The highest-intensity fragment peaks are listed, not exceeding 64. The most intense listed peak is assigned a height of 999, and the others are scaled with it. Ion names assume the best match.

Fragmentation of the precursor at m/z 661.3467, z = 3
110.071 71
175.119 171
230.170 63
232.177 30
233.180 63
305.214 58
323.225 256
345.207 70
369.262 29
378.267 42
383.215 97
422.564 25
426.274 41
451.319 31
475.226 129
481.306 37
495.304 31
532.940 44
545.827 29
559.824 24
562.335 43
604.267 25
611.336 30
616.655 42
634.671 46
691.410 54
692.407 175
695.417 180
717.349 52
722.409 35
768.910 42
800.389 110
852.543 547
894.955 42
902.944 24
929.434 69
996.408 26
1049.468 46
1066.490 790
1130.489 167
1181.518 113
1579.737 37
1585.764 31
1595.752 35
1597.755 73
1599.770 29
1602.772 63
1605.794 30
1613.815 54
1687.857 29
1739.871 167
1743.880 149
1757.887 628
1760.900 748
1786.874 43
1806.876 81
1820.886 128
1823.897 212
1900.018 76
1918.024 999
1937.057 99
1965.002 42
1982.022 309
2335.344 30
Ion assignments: imm. H 110.071, y1 175.119, intact tag 305.214, b1^2+ 369.262, y4 475.226, b3^2+ 495.304, b4^2+ 559.824, y5 604.267, y6 717.349, y7-CH4SO 800.389, b2 852.543, y8-CH4SO 929.434, y9-CH4SO 1066.490, y9 1130.489, y10-CH4SO 1181.518, precursor 1982.022
Call: [TMTpro]-K[TMTpro]N[Deamidated]HEM[Oxidation]LEGNER
Chance of being right: 99%
Modifications: a TMTpro tag on the N-terminus, a TMTpro tag on K1, deamidation on N2 and oxidation on M5
Theoretical neutral mass: 1981.0184 Da
Explained intensity: 33%
Bonds covered: 8 of 10
Source protein: Glutamate receptor 2 (Gria2, P19491)
Organism: Rattus norvegicus
Order not fixed by the main ion series: G8-E10

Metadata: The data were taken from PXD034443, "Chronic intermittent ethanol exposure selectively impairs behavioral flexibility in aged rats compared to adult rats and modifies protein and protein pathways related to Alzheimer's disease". The sample was taken from Rattus norvegicus. Conditions of this sample: material: hippocampus; time: aged (70 weeks old at start); tmt mix: ethanol gavage and water gavage rats; fraction: 19. The protein sample was treated with trypsin for digestion. Measurements were performed with Q Exactive HF as the instrument.